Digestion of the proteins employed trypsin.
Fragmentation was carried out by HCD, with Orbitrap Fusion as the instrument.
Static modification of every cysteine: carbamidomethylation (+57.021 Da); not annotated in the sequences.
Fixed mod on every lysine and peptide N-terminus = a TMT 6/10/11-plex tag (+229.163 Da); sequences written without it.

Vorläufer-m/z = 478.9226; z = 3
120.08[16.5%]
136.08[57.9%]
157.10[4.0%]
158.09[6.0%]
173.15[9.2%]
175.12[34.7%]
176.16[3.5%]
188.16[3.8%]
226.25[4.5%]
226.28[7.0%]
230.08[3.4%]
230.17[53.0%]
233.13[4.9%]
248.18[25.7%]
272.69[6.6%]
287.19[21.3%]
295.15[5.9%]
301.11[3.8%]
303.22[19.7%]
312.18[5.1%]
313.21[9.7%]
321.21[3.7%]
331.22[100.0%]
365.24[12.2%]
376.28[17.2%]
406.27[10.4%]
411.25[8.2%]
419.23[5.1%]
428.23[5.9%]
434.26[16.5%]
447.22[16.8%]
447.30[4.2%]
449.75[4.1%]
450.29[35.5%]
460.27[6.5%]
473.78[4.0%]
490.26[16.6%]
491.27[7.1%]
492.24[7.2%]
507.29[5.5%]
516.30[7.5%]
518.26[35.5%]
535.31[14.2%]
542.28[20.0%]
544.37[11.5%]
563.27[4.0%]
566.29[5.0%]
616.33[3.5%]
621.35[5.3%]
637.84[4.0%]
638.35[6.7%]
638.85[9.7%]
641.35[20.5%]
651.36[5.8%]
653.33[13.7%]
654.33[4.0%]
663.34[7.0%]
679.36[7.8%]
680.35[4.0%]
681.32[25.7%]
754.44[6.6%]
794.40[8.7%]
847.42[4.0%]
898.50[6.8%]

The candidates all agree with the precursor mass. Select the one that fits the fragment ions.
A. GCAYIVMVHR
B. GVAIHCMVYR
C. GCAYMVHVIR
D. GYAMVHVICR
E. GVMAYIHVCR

Answer: A, GCAYIVMVHR.

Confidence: confident, 99%
Matched peaks: 175.12 is y1+, 312.18 is y2+, 411.25 is y3+, 542.28 is y4+, 641.35 is y5+, 754.44 is y6+, 287.19 is b1+, 447.22 is b2+, 518.26 is b3+, 681.32 is b4+, 794.40 is b5+, 158.09 is y1-NH3+, 295.15 is y2-NH3+, 419.23 is a2+, 490.26 is a3+, 136.08 is Imm-Y, 230.17 is intact tag